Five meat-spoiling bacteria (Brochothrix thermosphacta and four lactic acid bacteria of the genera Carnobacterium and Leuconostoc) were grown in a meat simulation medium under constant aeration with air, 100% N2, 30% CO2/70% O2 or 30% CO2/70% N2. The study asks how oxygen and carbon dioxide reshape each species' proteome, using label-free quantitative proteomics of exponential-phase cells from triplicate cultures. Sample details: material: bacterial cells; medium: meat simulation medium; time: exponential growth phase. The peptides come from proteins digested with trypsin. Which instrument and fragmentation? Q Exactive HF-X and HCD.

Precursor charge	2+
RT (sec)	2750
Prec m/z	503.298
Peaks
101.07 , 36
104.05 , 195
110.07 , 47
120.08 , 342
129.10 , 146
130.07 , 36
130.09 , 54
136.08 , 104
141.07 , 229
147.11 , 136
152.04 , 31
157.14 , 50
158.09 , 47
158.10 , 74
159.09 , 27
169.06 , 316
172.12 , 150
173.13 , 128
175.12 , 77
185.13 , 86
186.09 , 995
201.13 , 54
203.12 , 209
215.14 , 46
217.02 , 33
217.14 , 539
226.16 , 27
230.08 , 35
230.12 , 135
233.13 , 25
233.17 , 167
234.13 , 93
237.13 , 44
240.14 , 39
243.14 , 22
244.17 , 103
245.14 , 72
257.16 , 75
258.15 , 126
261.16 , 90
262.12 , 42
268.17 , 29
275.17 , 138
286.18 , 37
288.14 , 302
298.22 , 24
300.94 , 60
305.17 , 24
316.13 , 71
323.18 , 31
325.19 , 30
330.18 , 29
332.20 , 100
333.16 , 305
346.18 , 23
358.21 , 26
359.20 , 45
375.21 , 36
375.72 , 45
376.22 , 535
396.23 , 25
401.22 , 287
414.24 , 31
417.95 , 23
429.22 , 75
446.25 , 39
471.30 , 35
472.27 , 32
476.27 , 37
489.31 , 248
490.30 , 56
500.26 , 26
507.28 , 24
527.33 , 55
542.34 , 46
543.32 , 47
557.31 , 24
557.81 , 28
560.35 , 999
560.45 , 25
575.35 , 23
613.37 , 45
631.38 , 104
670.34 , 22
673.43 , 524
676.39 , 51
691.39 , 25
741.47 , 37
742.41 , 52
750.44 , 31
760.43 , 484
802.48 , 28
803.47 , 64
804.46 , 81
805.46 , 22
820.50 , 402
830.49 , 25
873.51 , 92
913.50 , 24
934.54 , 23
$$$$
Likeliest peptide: ANFLAITQK (0.99)
Modifications: none; Molecular formula: C46H76N12O13; Theoretical neutral mass: 1004.5655 Da; Bond coverage: 8 of 8
Fragment assignments: 101.07 = Imm-Q | 120.08 = Imm-F | 129.10 = y1-H2O | 130.09 = y1-NH3 | 147.11 = y1 | 157.14 = int(LA-CO) | 158.09 = a2 | 169.06 = b2-NH3 | 185.13 = int(LA) | 186.09 = b2 | 215.14 = int(IT) | 230.12 = int(TQ) | 233.17 = int(FL-CO) | 234.13 = int(NF-CO) | 257.16 = y2-H2O | 258.15 = y2-NH3 | 261.16 = int(FL) | 262.12 = int(NF) | 268.17 = int(AIT-H2O) | 275.17 = y2 | 286.18 = int(AIT) | 298.22 = int(LAI) | 305.17 = a3 | 316.13 = b3-NH3 | 332.20 = int(FLA) | 333.16 = b3 | 358.21 = y3-H2O | 359.20 = y3-NH3 | 375.21 = int(NFL) | 376.22 = y3 | 414.24 = int(AITQ) | 429.22 = b4-NH3 | 446.25 = b4 | 471.30 = y4-H2O | 489.31 = y4 | 500.26 = b5-NH3 | 542.34 = y5-H2O | 543.32 = y5-NH3 | 560.35 = y5 | 673.43 = y6 | 802.48 = y7-H2O | 820.50 = y7 | 934.54 = y8